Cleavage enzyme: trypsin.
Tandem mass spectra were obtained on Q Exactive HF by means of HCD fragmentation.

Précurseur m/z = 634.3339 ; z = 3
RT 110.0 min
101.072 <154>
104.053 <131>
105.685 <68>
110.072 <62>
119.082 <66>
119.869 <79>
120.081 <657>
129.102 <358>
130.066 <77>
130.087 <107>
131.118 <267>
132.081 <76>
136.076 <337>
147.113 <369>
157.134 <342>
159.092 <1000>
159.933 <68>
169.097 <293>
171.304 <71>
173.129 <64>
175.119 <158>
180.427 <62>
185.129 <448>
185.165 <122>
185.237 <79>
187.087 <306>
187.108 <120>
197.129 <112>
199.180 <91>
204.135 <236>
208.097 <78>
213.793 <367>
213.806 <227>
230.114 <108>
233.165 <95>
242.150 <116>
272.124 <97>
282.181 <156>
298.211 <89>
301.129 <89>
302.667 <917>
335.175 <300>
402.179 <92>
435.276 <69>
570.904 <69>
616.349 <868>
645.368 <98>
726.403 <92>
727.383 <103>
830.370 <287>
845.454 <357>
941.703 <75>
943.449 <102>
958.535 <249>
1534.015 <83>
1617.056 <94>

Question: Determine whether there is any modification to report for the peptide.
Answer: No.

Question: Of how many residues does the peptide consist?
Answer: 18 residues.

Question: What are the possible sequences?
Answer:
- GGWTDVDVIITQPAIMGK: 0.99

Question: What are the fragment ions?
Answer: 101.07 [imm(Q)]; 104.05 [imm(M)]; 129.10 [y1-H2O]; 130.09 [y1-NH3]; 147.11 [y1]; 159.09 [imm(W)]; 187.11 [y2-NH3]; 204.14 [y2]; 282.18 [internal-PAI]; 301.13 [b3]; 335.18 [y3]; 402.18 [b4]; 616.35 [y6]; 727.38 [y7-NH3]; 830.37 [b8]; 845.45 [y8]; 943.45 [b9]; 958.54 [y9]

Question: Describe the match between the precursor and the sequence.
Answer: Theoretical m/z 634.3328; mass error +1.8 ppm.

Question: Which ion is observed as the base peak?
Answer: The peak at m/z 159.092 comes from imm(W), that is, the immonium ion of tryptophan.

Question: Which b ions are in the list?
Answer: b3, b4, b8 and b9.